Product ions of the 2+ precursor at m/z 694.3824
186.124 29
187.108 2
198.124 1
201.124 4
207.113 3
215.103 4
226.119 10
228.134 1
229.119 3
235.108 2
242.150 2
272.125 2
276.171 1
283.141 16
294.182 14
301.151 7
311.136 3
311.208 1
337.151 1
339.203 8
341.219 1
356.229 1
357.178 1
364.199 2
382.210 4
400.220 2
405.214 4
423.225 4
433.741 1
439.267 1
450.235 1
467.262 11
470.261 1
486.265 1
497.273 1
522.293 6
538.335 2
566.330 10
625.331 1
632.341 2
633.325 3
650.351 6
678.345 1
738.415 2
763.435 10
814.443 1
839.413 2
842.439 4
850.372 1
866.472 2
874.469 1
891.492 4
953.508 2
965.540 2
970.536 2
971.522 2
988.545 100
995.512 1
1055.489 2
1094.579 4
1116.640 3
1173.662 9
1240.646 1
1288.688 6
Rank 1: VDGKPQIQVEFK, probability 99%
PTMs: none
Molecular formula: C63H102N16O19
Calculated mass: 1386.7507 Da
Precursor error: -0.3 ppm
Explained intensity: 86%
Backbone bonds with an ion: 10 of 11
Precursor neutral mass: 1386.750 Da
Cleavage: one end was not made by the enzyme
Residues the ladder does not order: F11-K12
What each peak is:
988.55	y8
186.12	internal GK
294.18	y2
467.26	internal PQIQ
226.12	internal PQ
763.44	y6
566.33	internal PQIQV
1173.66	y10
339.20	internal PQI
301.15	internal DGK
650.35	y5
1288.69	y11
522.29	y4
201.12	internal VE-CO
382.21	b4-H2O
1094.58	b10
405.21	y3-H2O
891.49	y7
215.10	b2
423.23	y3
229.12	internal VE
633.33	y5-NH3
1116.64	y9
970.54	y8-H2O
866.47	b8
738.42	b7
242.15	internal QI
965.54	b9
272.13	b3
187.11	a2
400.22	b4
632.34	y5-H2O
971.52	y8-NH3
276.17	y2-H2O
486.27	y8-NH3++
357.18	internal QVE
497.27	b5
470.26	internal IQVE
198.12	internal PQ-CO
874.47	y7-NH3
433.74	b8++
341.22	internal IQV
228.13	internal QV
625.33	b6

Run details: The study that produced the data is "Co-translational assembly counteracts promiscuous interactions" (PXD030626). Sample organism: Saccharomyces cerevisiae. The sample: material: affinity pull-down eluate. The protease here was trypsin. Mass spectrometer used: Orbitrap Fusion Lumos. Fragment m/z values are singly charged equivalents where a charge could be assigned, and as recorded otherwise.